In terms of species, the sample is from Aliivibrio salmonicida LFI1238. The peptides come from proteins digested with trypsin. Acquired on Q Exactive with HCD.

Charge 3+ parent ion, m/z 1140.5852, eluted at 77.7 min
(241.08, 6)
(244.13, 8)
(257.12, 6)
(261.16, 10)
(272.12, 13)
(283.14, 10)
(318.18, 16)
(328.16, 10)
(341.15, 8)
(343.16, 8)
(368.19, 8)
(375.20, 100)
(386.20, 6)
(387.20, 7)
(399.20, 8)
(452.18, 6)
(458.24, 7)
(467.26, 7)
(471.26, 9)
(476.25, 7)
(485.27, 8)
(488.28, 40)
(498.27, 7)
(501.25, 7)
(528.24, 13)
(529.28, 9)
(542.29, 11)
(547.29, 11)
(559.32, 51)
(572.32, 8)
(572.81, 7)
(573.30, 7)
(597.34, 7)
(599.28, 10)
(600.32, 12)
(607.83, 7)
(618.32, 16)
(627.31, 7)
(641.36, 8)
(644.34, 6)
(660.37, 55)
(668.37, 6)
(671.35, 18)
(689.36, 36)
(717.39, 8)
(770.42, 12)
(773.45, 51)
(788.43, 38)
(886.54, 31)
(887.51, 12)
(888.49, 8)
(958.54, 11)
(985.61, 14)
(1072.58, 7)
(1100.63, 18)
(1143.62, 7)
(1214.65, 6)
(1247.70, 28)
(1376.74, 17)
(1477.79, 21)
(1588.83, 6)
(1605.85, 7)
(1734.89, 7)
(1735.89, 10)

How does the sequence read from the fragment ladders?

The precursor, m/z 1140.5852 with charge state 3+, has neutral mass 3418.734 Da.

The y ions, taken from the C-terminus, build up from water plus a proton (19.018):
y2 261.16: +242.14 = possibly E + L/I, or K + N (order not shown)
y3 318.18: +57.02 = G
y4 375.20: +57.02 = G
y5 488.28: +113.08 = L/I
y6 559.32: +71.04 = A
y7 660.37: +101.05 = T
y8 773.45: +113.08 = L/I
y9 886.54: +113.09 = L/I
y10 985.61: +99.07 = V
y11 1100.63: +115.02 = D
y12 1247.70: +147.07 = F
y13 1376.74: +129.04 = E
y14 1477.79: +101.05 = T
y15 1605.85: +128.06 = Q
y16 1734.89: +129.04 = E
Last y -> MH+ (whole peptide): 1684.85 = residues left unassigned

b series, N-terminal residue first, counted from a proton (1.007):
b 476.25: +475.24 = residues left unassigned
b 547.29: +71.04 = A
b 618.32: +71.03 = A
b 689.36: +71.04 = A
b 788.43: +99.07 = V
b 958.54: +170.11 = possibly A + V, or G + L/I (order not shown)
b 1072.58: +114.04 = possibly N, or G + G
b 1143.62: +71.04 = A
b 1214.65: +71.03 = A

From b 1214.65, y 1734.89 and the neutral mass: 471.21 = residues left unassigned

What the steps support is [gap 475.24]AAAV[gap 170.11][gap 114.04]AA[gap 471.21]EQTEFDVLLTALGG[gap 242.14]; they leave the rest open. Mass does not tell L from I, so L stands for either.

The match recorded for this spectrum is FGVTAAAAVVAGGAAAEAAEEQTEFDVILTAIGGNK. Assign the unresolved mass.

475.24 = FGVTA (calculated 475.243)
170.11 = VA (calculated 170.106)
114.04 = GG (calculated 114.043)
471.21 = AEAAE (calculated 471.197)
242.14 = NK (calculated 242.138)
Its calculated mass is 3418.726 Da, and the precursor gives 3418.734.

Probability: 99%
Identified fragments: y2-NH3+ 244.13 | int(AGGA) 257.12 | y2+ 261.16 | int(AAE) 272.12 | y3+ 318.18 | int(AAAE) 343.16 | y4+ 375.20 | b4-H2O+ 387.20 | b5-H2O+ 458.24 | y5-NH3+ 471.26 | b5+ 476.25 | y5+ 488.28 | b6-H2O+ 529.28 | y6-NH3+ 542.29 | b6+ 547.29 | y6+ 559.32 | b7-H2O+ 600.32 | b7+ 618.32 | y7+ 660.37 | b8-H2O+ 671.35 | b8+ 689.36 | b9-H2O+ 770.42 | y8+ 773.45 | b9+ 788.43 | y9+ 886.54 | b11+ 958.54 | y10+ 985.61 | b13+ 1072.58 | y11+ 1100.63 | b14+ 1143.62 | b15+ 1214.65 | y12+ 1247.70 | y13+ 1376.74 | y14+ 1477.79 | y15-NH3+ 1588.83 | y15+ 1605.85 | y16+ 1734.89 | y16+ isotope 1735.89